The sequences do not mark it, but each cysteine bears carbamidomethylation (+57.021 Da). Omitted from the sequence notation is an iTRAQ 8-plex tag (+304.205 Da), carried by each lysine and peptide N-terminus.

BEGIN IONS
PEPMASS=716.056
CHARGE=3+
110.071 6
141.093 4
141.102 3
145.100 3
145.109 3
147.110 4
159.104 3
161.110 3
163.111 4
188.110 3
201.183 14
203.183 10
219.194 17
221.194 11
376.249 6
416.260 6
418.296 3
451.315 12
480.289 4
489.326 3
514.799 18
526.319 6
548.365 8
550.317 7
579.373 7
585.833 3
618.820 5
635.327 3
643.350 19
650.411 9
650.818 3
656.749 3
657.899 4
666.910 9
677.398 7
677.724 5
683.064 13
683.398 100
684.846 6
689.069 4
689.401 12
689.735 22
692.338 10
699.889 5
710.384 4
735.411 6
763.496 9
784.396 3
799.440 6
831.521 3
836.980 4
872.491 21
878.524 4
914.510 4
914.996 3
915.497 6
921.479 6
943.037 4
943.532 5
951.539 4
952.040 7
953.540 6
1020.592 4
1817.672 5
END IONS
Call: ALWRQS[+79.9663]AADLAQK
Confidence: almost certain
Modified residues: phosphorylation on S6
Chemical formula: C78[13C]14H153N26[15N]2O28P
Theoretical neutral mass: 2145.1557 Da
Backbone bonds with an ion: 10 of 12
Neutral mass: 2145.146 Da
Fragment matches: 376.249 b1, 416.260 b4^2, 451.315 y1, 480.289 b5^2, 489.326 b2, 514.799 b6-H3PO4^2, 550.317 b7-H3PO4^2, 579.373 y2, 585.833 b8-H3PO4^2, 643.350 b9-H3PO4^2, 650.411 y3, 683.398 parent-H3PO4^3, 692.338 b9^2, 699.889 b10-H3PO4^2, 710.384 parent-NH3^3, 735.411 b11-H3PO4^2, 763.496 y4, 784.396 b11^2, 799.440 b12-H3PO4^2, 831.521 b4, 836.980 y12-H3PO4^2, 878.524 y5, 1020.592 y7

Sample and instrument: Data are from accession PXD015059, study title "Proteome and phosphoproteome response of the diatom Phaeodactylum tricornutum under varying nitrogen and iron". In terms of species, the sample is from Phaeodactylum tricornutum. Experimental condition: material: cells; fraction: fraction 2. Spectrometer: LTQ Orbitrap Velos.